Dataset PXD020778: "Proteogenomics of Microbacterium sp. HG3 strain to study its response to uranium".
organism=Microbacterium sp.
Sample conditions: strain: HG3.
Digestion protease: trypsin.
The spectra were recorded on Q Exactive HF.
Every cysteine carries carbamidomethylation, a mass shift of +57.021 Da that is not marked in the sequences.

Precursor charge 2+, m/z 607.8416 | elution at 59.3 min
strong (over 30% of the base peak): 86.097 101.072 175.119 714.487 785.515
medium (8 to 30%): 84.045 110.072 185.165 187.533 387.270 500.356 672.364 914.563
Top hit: GDQEATLILVR
Posterior probability: 99%
Mods: none
Precursor neutral mass: 1213.669 Da
Fragment matches:
ion	m/z
immonium E-H2O	84.045
immonium L/I	86.097
immonium Q	101.072
y1	175.119
y3	387.270
y4	500.356
y6	714.487
y7	785.515
y8	914.563